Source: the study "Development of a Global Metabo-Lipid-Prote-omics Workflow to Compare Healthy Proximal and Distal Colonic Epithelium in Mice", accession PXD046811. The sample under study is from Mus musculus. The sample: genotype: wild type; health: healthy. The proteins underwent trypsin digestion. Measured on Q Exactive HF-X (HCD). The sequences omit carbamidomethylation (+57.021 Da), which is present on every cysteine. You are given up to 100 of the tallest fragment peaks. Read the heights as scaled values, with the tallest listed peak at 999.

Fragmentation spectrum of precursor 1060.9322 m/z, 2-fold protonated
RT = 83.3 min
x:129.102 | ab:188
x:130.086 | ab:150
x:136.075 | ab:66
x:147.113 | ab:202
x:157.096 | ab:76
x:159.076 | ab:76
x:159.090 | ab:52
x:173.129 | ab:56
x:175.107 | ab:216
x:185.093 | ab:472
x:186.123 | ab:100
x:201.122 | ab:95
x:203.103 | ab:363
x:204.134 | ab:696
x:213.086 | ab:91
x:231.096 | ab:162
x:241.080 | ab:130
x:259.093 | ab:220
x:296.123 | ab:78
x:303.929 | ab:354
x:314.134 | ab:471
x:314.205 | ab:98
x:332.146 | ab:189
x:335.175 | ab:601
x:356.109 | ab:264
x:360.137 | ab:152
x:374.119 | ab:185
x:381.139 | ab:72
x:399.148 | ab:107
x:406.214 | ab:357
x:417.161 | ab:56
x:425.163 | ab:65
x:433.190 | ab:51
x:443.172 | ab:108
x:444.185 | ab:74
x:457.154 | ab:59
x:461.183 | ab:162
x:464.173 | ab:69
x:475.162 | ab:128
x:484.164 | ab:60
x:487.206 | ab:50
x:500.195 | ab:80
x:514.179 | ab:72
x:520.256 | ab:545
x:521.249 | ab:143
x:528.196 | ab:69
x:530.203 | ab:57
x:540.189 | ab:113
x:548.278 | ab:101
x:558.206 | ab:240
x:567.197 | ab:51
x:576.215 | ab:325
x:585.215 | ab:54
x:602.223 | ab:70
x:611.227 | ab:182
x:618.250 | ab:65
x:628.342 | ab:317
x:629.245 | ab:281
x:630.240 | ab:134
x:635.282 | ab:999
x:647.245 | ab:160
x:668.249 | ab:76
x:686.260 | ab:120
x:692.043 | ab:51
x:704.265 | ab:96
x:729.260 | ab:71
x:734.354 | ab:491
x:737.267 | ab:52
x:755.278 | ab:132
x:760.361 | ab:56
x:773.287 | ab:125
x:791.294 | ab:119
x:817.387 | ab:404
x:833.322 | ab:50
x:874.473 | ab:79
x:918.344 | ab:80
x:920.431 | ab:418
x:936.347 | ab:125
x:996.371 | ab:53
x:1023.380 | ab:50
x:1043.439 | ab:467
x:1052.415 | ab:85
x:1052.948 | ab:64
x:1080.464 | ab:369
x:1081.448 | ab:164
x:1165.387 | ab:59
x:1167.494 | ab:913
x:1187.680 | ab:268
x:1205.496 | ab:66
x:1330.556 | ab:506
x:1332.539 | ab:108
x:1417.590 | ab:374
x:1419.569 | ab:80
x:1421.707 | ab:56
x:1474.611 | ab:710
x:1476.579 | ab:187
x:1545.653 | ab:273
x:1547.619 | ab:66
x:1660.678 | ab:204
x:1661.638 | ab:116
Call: TTEEDAGSYSCWVDNAMGK
Assignment confidence: confident
Next best: none in contention
Chemical formula: C87H129N23O35S2
Precursor mass error: +1.7 ppm
Organism: Mus musculus
Neutral mass: 2119.850 Da
Residues whose order the peaks leave open: none
Fragment matches: [(147.113, "y1"), (204.134, "y2"), (335.175, "y3"), (406.214, "y4"), (520.256, "y5"), (635.282, "y6"), (734.354, "y7"), (920.431, "y8"), (1080.464, "y9"), (1167.494, "y10"), (1330.556, "y11"), (1417.590, "y12"), (1474.611, "y13"), (1545.653, "y14"), (1660.678, "y15"), (203.103, "b2"), (332.146, "b3"), (461.183, "b4"), (576.215, "b5"), (647.245, "b6"), (129.102, "y1-H2O"), (130.086, "y1-NH3"), (186.123, "y2-H2O"), (618.250, "y6-NH3"), (185.093, "b2-H2O"), (314.134, "b3-H2O"), (443.172, "b4-H2O"), (558.206, "b5-H2O"), (629.245, "b6-H2O"), (686.260, "b7-H2O"), (773.287, "b8-H2O"), (175.107, "a2"), (1052.415, "precursor-NH3++"), (213.086, "int TE-H2O"), (231.096, "int TE"), (241.080, "int EE-H2O"), (259.093, "int EE"), (356.109, "int EED-H2O"), (374.119, "int EED"), (136.075, "imm. Y"), (159.090, "imm. W")]